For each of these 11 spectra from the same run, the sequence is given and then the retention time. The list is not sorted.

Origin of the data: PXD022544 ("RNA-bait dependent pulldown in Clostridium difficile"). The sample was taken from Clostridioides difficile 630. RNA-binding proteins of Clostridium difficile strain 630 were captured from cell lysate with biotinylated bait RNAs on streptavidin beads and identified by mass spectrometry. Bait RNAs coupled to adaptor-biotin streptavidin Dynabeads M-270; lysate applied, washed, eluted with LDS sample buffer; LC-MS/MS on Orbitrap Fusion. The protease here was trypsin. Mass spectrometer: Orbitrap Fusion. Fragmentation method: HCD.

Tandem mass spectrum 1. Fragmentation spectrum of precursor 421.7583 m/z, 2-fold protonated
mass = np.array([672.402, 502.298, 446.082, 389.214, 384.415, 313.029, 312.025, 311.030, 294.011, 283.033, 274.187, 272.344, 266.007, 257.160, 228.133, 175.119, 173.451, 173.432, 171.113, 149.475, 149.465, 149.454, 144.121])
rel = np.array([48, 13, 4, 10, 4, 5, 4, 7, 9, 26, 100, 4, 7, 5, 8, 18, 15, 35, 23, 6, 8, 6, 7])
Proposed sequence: GIGIIDVR
Match probability: 0.99
Peak assignments: y1 (175.119); y2 (274.187); y3 (389.214); y4 (502.298); y6 (672.402); b2 (171.113); b3 (228.133); y2-NH3 (257.160)
Eluted at 29.0 min

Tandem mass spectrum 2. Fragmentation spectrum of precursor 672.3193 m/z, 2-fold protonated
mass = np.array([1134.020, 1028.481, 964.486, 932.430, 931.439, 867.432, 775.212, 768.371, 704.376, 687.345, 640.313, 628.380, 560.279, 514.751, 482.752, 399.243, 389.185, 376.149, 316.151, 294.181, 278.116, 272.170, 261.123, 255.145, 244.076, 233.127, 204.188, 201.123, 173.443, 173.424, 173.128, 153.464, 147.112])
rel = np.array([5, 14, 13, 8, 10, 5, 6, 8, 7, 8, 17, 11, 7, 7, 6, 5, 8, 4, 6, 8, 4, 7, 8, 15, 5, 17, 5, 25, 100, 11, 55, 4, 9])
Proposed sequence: SLDPYQAM[Oxidation]QFK
Match probability: 0.99
Peak assignments: y1 (147.112); y2 (294.181); y5 (640.313); y6 (768.371); y7 (931.439); y8 (1028.481); y8^2 (514.751); b2 (201.123); b3 (316.151); y6-CH4SO (704.376); y7-CH4SO (867.432); y8-CH4SO (964.486); y8-CH4SO^2 (482.752); a2 (173.128); internal DPY (376.149); internal PYQ (389.185)
Eluted at 25.8 min

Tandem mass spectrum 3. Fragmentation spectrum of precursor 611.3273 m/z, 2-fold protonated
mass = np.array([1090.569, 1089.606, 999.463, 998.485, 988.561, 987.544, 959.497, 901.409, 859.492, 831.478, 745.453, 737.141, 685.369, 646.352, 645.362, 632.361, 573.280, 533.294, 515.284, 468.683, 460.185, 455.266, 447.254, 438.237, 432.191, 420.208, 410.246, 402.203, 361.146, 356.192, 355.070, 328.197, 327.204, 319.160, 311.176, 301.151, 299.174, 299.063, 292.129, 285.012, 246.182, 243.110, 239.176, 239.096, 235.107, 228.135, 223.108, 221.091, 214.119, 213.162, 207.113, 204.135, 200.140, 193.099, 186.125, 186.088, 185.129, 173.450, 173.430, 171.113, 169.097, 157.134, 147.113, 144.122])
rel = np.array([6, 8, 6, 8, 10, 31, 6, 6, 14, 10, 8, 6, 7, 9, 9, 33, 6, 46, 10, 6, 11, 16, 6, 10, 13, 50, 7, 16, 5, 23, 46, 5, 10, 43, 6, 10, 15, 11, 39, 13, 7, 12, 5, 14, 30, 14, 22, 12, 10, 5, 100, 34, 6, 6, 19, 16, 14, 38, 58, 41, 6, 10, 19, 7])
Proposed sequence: AYGANLVLTDGK
Match probability: 0.99
Peak assignments: y1 (147.113); y2 (204.135); y3 (319.160); y4 (420.208); y5 (533.294); y6 (632.361); y7 (745.453); y8 (859.492); y10 (987.544); b2 (235.107); b3 (292.129); y2-H2O (186.125); y3-H2O (301.151); y4-H2O (402.203); y5-H2O (515.284); b5-NH3 (460.185); a2 (207.113); internal AN (186.088); internal YG-CO (193.099); internal NL-CO (200.140); internal LV (213.162); internal YG (221.091); internal NL (228.135); internal GAN (243.110); internal NLV (327.204); internal GANL (356.192)
Eluted at 26.7 min

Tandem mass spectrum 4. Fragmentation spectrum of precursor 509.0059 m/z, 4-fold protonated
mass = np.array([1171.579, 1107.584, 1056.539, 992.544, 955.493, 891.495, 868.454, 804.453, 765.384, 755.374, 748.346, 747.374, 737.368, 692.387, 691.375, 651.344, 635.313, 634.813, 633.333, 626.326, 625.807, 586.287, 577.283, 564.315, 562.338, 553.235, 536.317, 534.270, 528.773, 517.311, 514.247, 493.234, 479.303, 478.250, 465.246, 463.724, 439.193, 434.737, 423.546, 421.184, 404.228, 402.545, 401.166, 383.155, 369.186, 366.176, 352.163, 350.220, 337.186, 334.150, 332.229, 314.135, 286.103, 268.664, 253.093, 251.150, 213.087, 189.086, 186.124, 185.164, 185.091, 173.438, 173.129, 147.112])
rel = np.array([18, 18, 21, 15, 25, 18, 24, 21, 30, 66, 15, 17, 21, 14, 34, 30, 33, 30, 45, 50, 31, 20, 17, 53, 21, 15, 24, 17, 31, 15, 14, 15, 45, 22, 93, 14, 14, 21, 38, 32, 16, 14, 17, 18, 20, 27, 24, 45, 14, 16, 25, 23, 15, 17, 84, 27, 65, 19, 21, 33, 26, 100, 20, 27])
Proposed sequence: VIHDVSNPDTSIEM[Oxidation]FGKK
Match probability: 0.99
Peak assignments: y1 (147.112); y3 (332.229); y4 (479.303); y5 (626.326); y6 (755.374); y7 (868.454); y7^2 (434.737); y8 (955.493); y8^2 (478.250); y9 (1056.539); y9^2 (528.773); y10 (1171.579); y10^2 (586.287); y11^2 (634.813); y11^3 (423.546); b3 (350.220); b4 (465.246); b5 (564.315); b6 (651.344); b7 (765.384); y5-CH4SO (562.338); y6-CH4SO (691.375); y6-H2O (737.368); y6-H2O^2 (369.186); y8-CH4SO (891.495); y9-CH4SO (992.544); y10-H2O^2 (577.283); y11-H2O^2 (625.807); b6-H2O (633.333); b7-H2O (747.374); a2 (185.164); a5 (536.317); internal PD-CO (185.091); internal GK (186.124); internal TS (189.086); internal PD (213.087); internal IH (251.150); internal HD (253.093); internal PDT (314.135); internal HDV (352.163); internal IHD (366.176); internal PDTS (401.166); internal HDVS (439.193); internal PDTSI (514.247); y11^2+i (635.313)
Eluted at 23.5 min

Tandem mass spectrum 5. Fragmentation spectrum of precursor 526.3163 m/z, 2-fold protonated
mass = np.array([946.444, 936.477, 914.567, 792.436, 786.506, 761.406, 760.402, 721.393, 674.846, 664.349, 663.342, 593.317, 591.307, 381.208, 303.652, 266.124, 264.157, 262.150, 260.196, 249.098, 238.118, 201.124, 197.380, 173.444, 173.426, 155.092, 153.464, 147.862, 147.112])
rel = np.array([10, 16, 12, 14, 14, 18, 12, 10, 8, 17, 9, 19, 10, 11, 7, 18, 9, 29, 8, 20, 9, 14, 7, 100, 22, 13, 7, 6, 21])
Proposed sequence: HQILTQALK
Match probability: 0.99
Peak assignments: y1 (147.112); y2 (260.196); y7 (786.506); y8 (914.567); b2 (266.124); b6 (721.393); b7 (792.436); b2-NH3 (249.098)
Eluted at 22.1 min

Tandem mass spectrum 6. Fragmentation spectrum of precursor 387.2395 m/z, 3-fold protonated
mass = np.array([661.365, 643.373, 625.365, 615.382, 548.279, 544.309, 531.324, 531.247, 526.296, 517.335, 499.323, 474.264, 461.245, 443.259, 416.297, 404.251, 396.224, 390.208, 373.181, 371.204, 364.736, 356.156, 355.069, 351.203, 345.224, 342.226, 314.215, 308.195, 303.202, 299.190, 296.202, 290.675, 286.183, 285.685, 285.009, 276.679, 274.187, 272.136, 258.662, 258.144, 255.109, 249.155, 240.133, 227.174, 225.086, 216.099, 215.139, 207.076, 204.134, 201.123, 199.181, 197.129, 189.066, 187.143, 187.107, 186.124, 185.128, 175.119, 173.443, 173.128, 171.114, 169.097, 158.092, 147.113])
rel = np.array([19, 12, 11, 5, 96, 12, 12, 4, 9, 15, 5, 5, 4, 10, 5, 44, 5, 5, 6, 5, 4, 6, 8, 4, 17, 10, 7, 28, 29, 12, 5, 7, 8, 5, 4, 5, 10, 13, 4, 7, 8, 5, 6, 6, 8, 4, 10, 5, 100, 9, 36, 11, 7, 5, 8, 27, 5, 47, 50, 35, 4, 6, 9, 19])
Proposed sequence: GKKETVITVGK
Match probability: 0.99
Peak assignments: y1 (147.113); y2 (204.134); y3 (303.202); y4 (404.251); y5 (517.335); b2 (186.124); b3 (314.215); b4 (443.259); b5 (544.309); b6 (643.373); y2-NH3 (187.107); y5-H2O (499.323); b2-NH3 (169.097); b5-H2O (526.296); b6-H2O (625.365); a6 (615.382); internal TVG-H2O (240.133); internal TVG (258.144)
Eluted at 17.5 min

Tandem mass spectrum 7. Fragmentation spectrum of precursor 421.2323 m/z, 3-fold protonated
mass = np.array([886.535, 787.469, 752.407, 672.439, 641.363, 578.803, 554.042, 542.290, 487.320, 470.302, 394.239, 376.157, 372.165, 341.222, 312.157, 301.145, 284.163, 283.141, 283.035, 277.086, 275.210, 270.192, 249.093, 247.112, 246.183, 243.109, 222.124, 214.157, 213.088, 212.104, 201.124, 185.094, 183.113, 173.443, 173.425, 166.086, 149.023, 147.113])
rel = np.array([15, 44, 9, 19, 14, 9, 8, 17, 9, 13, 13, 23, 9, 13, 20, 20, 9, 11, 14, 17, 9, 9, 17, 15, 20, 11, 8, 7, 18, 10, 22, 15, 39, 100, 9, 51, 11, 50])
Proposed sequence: VM[Oxidation]EVDGKQLVK
Match probability: 0.99
Peak assignments: y1 (147.113); y2 (246.183); y4 (487.320); y6 (672.439); y7 (787.469); y7^2 (394.239); y8 (886.535); b2 (247.112); b3 (376.157); y4-NH3 (470.302); b2-CH4SO (183.113); b3-CH4SO (312.157); internal QLV (341.222)
Eluted at 20.0 min

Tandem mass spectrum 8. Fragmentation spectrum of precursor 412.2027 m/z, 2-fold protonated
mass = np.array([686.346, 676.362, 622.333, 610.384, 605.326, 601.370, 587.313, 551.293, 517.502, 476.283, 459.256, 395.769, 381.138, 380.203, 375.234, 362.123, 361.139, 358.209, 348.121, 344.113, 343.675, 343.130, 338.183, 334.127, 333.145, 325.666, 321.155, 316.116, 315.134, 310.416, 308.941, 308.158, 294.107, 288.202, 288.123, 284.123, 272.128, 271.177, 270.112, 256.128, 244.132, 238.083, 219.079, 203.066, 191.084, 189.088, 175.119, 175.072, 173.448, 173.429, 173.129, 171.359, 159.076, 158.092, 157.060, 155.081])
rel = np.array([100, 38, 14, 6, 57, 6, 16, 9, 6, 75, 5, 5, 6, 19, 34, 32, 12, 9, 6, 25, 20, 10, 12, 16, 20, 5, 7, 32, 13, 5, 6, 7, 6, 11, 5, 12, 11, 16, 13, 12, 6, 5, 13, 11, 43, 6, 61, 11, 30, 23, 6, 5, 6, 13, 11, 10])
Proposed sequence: M[Oxidation]AETSLR
Match probability: 0.99
Peak assignments: y1 (175.119); y2 (288.202); y3 (375.234); y4 (476.283); y5 (605.326); y6 (676.362); b2 (219.079); b3 (348.121); y1-NH3 (158.092); y2-NH3 (271.177); y3-NH3 (358.209); y4-NH3 (459.256); y5-H2O (587.313); b2-CH4SO (155.081); b3-CH4SO (284.123); a2 (191.084); precursor-CH4SO^2 (380.203); internal TS (189.088)
Eluted at 17.0 min

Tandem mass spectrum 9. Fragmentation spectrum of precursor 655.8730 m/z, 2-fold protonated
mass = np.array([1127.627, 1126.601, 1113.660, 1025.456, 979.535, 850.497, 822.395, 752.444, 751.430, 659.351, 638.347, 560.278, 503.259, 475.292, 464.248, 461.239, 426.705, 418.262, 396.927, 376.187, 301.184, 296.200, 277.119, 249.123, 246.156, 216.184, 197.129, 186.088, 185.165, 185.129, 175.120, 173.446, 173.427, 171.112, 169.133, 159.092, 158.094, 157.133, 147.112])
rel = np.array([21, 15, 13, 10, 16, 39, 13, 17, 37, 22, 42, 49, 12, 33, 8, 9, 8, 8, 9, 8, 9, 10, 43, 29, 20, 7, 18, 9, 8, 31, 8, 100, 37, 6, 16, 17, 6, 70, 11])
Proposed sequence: AIFEVLYGTGIK
Match probability: 0.99
Peak assignments: y1 (147.112); y4 (418.262); y5 (475.292); y6 (638.347); y7 (751.430); y8 (850.497); y9 (979.535); y10 (1126.601); b2 (185.129); b4 (461.239); a2 (157.133); internal FEV (376.187)
Eluted at 34.5 min

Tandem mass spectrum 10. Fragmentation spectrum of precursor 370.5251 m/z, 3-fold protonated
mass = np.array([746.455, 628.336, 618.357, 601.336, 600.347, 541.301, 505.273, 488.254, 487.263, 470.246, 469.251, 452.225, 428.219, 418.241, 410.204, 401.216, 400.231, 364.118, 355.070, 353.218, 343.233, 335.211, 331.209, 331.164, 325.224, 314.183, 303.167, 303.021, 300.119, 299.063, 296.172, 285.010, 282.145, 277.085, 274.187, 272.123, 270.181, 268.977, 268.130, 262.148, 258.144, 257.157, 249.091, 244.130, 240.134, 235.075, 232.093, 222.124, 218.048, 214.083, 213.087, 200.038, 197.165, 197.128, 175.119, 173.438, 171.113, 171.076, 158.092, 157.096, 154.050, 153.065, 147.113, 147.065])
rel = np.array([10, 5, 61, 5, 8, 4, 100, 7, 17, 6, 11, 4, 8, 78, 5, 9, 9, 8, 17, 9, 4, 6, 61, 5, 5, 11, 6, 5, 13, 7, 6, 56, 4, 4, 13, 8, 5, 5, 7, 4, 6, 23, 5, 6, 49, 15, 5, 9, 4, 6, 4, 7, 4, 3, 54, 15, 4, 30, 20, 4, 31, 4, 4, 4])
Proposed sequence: SM[Oxidation]EKLSSGVR
Match probability: 0.99
Peak assignments: y1 (175.119); y2 (274.187); y3 (331.209); y4 (418.241); y5 (505.273); y6 (618.357); y7 (746.455); b2 (235.075); b3 (364.118); y1-NH3 (158.092); y3-NH3 (314.183); y4-H2O (400.231); y4-NH3 (401.216); y5-H2O (487.263); y6-H2O (600.347); y6-NH3 (601.336); b2-CH4SO (171.076); b3-CH4SO (300.119); b5-CH4SO (541.301); internal GV (157.096); internal SSG-H2O (214.083); internal SSG (232.093); internal EK-H2O (240.134); internal SGV (244.130); internal M[Oxidation]E-CO (249.091); internal EK (258.144); internal M[Oxidation]E (277.085); internal SSGV (331.164)
Eluted at 16.3 min

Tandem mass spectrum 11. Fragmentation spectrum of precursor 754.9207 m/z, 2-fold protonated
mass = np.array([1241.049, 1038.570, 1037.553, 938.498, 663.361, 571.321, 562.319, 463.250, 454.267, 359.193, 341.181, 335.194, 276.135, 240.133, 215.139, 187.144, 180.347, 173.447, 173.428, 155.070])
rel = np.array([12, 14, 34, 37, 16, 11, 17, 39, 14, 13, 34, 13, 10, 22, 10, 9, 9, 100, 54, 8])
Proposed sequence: GTVTIVFQTVGASTK
Match probability: 0.99
Peak assignments: y3 (335.194); y5 (463.250); y6 (562.319); y7 (663.361); y9 (938.498); y10 (1037.553); b4 (359.193); b3-H2O (240.133); b4-H2O (341.181); b5-H2O (454.267); internal TI-CO (187.144); internal TI (215.139); internal FQ (276.135)
Eluted at 30.9 min